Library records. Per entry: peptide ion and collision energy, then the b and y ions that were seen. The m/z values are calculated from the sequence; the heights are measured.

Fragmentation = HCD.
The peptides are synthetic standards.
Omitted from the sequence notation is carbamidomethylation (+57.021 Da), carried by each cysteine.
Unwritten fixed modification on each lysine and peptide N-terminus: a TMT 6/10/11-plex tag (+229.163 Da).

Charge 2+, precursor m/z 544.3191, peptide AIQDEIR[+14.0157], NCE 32
mz[189.135] = 67 [y1]
mz[301.207] = 17 [b1]
mz[302.219] = 100 [y2]
mz[414.291] = 12 [b2]
mz[431.261] = 43 [y3]
mz[542.350] = 10 [b3]
mz[546.288] = 3 [y4]
mz[657.377] = 49 [b4]
mz[674.347] = 6 [y5]
mz[786.419] = 63 [b5]
mz[787.431] = 26 [y6]
mz[899.504] = 16 [b6]

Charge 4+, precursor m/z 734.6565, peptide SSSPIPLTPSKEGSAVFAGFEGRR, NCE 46
mz[175.119] = 29 [y1]
mz[194.624] = 2 [y3++]
mz[317.202] = 9 [b1]
mz[331.220] = 1 [y2]
mz[361.191] = 1 [y6++]
mz[388.242] = 4 [y3]
mz[396.709] = 1 [y7++]
mz[404.234] = 18 [b2]
mz[470.243] = 1 [y8++]
mz[491.266] = 100 [b3]
mz[517.284] = 1 [y4]
mz[588.319] = 5 [b4]
mz[701.403] = 40 [b5]
mz[721.374] = 2 [y6]
mz[792.411] = 2 [y7]
mz[798.456] = 2 [b6]
mz[911.540] = 2 [b7]
mz[913.989] = 1 [y15++]
mz[939.480] = 1 [y8]
mz[962.516] = 2 [y16++]

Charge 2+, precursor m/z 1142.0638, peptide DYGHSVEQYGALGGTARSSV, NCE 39
mz[345.197] = 100 [b1]
mz[508.260] = 30 [b2]
mz[519.289] = 7 [y5]
mz[565.282] = 39 [b3]
mz[683.317] = 12 [b10++]
mz[702.341] = 29 [b4]
mz[734.379] = 12 [y8]
mz[789.373] = 23 [b5]
mz[888.441] = 11 [b6]
mz[975.522] = 17 [y11]
mz[1017.484] = 13 [b7]
mz[1083.524] = 8 [b19++]
mz[1138.585] = 11 [y12]
mz[1145.542] = 10 [b8]
mz[1266.644] = 18 [y13]
mz[1395.686] = 18 [y14]
mz[1494.755] = 7 [y15]
mz[1581.787] = 16 [y16]

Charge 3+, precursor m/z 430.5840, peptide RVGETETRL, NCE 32
mz[132.102] = 21 [y1]
mz[193.639] = 11 [b1++]
mz[271.684] = 5 [b3++]
mz[288.203] = 6 [y2]
mz[336.206] = 25 [b4++]
mz[386.729] = 13 [b5++]
mz[389.251] = 69 [y3]
mz[451.251] = 100 [b6++]
mz[501.775] = 23 [b7++]
mz[518.293] = 35 [y4]
mz[619.341] = 43 [y5]
mz[748.384] = 5 [y6]
mz[805.405] = 6 [y7]
mz[904.473] = 4 [y8]

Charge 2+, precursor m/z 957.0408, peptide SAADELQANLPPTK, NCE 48
mz[317.202] = 44 [b1]
mz[376.276] = 31 [y1]
mz[388.239] = 35 [b2]
mz[459.276] = 19 [b3]
mz[477.323] = 10 [y2]
mz[574.303] = 100 [b4]
mz[574.376] = 22 [y3]
mz[671.429] = 26 [y4]
mz[703.346] = 72 [b5]
mz[816.430] = 21 [b6]
mz[944.489] = 13 [b7]
mz[1015.526] = 3 [b8]
mz[1129.569] = 2 [b9]

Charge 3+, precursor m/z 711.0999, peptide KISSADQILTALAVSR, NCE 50
mz[175.119] = 31 [y1]
mz[262.151] = 10 [y2]
mz[294.218] = 14 [b1++]
mz[350.760] = 7 [b2++]
mz[361.219] = 5 [y3]
mz[394.276] = 13 [b3++]
mz[432.257] = 10 [y4]
mz[437.792] = 14 [b4++]
mz[473.310] = 10 [b5++]
mz[530.824] = 100 [b6++]
mz[545.341] = 6 [y5]
mz[587.428] = 17 [b1]
mz[594.853] = 41 [b7++]
mz[616.378] = 11 [y6]
mz[651.395] = 8 [b8++]
mz[700.512] = 4 [b2]
mz[717.425] = 16 [y7]
mz[787.544] = 4 [b3]
mz[830.509] = 14 [y8]
mz[874.576] = 4 [b4]
mz[943.594] = 4 [y9]
mz[945.613] = 3 [b5]
mz[1060.640] = 21 [b6]
mz[1071.652] = 5 [y10]
mz[1186.679] = 1 [y11]
mz[1188.699] = 6 [b7]

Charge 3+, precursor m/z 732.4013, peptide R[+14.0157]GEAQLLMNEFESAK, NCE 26
mz[376.276] = 26 [y1]
mz[447.313] = 23 [y2]
mz[449.769] = 23 [b6++]
mz[506.311] = 57 [b7++]
mz[534.345] = 55 [y3]
mz[571.831] = 34 [b8++]
mz[628.853] = 36 [b9++]
mz[663.387] = 46 [y4]
mz[693.374] = 100 [b10++]
mz[766.908] = 43 [b11++]
mz[785.447] = 12 [b5]
mz[810.456] = 41 [y5]
mz[831.430] = 49 [b12++]
mz[874.946] = 12 [b13++]
mz[910.464] = 8 [b14++]
mz[939.498] = 14 [y6]
mz[1011.615] = 11 [b7]
mz[1053.541] = 16 [y7]
mz[1142.655] = 7 [b8]
mz[1184.582] = 10 [y8]

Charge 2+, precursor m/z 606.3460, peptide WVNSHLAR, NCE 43
mz[175.119] = 100 [y1]
mz[246.156] = 20 [y2]
mz[359.240] = 12 [y3]
mz[416.250] = 61 [b1]
mz[427.230] = 23 [b5++]
mz[483.772] = 4 [b6++]
mz[496.299] = 14 [y4]
mz[515.318] = 39 [b2]
mz[583.331] = 14 [y5]
mz[629.361] = 67 [b3]
mz[697.374] = 18 [y6]
mz[716.393] = 88 [b4]
mz[796.442] = 25 [y7]
mz[853.452] = 21 [b5]
mz[966.536] = 4 [b6]

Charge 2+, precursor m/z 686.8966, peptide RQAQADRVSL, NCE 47
mz[132.102] = 11 [y1]
mz[219.134] = 26 [y2]
mz[386.271] = 34 [b1]
mz[392.735] = 5 [b5++]
mz[450.248] = 100 [b6++]
mz[474.303] = 53 [y4]
mz[528.299] = 23 [b7++]
mz[577.833] = 4 [b8++]
mz[585.367] = 14 [b3]
mz[589.330] = 4 [y5]
mz[621.349] = 9 [b9++]
mz[660.367] = 3 [y6]
mz[713.426] = 8 [b4]
mz[784.463] = 6 [b5]
mz[788.426] = 3 [y7]
mz[859.463] = 13 [y8]
mz[899.490] = 55 [b6]
mz[987.522] = 14 [y9]

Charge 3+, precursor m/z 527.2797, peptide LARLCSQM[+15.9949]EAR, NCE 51
mz[175.119] = 100 [y1]
mz[246.156] = 100 [y2]
mz[285.700] = 30 [b3++]
mz[342.242] = 5 [b4++]
mz[343.254] = 55 [b1]
mz[375.199] = 15 [y3]
mz[414.291] = 39 [b2]
mz[422.257] = 7 [b5++]
mz[465.773] = 14 [b6++]
mz[529.803] = 21 [b7++]
mz[570.393] = 3 [b3]
mz[683.477] = 3 [b4]
mz[843.507] = 1 [b5]
mz[930.539] = 3 [b6]
mz[1058.598] = 3 [b7]

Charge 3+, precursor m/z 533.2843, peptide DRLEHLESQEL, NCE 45
mz[132.102] = 29 [y1]
mz[251.153] = 10 [b2++]
mz[307.695] = 2 [b3++]
mz[345.197] = 10 [b1]
mz[372.216] = 50 [b4++]
mz[440.746] = 100 [b5++]
mz[497.288] = 34 [b6++]
mz[501.298] = 4 [b2]
mz[561.809] = 39 [b7++]
mz[605.325] = 11 [b8++]
mz[669.354] = 4 [b9++]
mz[743.425] = 10 [b4]
mz[880.484] = 11 [b5]

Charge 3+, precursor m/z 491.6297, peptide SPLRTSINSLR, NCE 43
mz[175.119] = 100 [y1]
mz[288.203] = 11 [y2]
mz[317.202] = 79 [b1]
mz[342.224] = 12 [b4++]
mz[345.201] = 3 [y6++]
mz[375.235] = 22 [y3]
mz[414.255] = 8 [b2]
mz[436.264] = 25 [b6++]
mz[489.278] = 41 [y4]
mz[492.806] = 17 [b7++]
mz[527.339] = 33 [b3]
mz[530.317] = 3 [y9++]
mz[549.827] = 45 [b8++]
mz[578.844] = 22 [y10++]
mz[593.343] = 21 [b9++]
mz[602.362] = 19 [y5]
mz[649.885] = 14 [b10++]
mz[689.394] = 32 [y6]
mz[790.442] = 35 [y7]

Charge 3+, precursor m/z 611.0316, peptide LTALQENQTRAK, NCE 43
mz[302.211] = 4 [y3++]
mz[343.254] = 63 [b1]
mz[352.734] = 7 [y4++]
mz[376.276] = 55 [y1]
mz[416.764] = 7 [y5++]
mz[444.302] = 58 [b2]
mz[447.313] = 73 [y2]
mz[473.785] = 32 [y6++]
mz[515.339] = 100 [b3]
mz[538.307] = 2 [y7++]
mz[602.336] = 8 [y8++]
mz[603.414] = 4 [y3]
mz[628.423] = 63 [b4]
mz[658.878] = 11 [y9++]
mz[692.891] = 5 [b10++]
mz[694.396] = 13 [y10++]
mz[704.462] = 4 [y4]
mz[744.920] = 26 [y11++]
mz[756.482] = 24 [b5]
mz[832.520] = 3 [y5]
mz[885.524] = 12 [b6]
mz[946.563] = 9 [y6]
mz[999.567] = 6 [b7]
mz[1075.606] = 9 [y7]
mz[1127.626] = 2 [b8]
mz[1203.664] = 11 [y8]
mz[1316.748] = 9 [y9]
mz[1387.786] = 3 [y10]
mz[1488.833] = 2 [y11]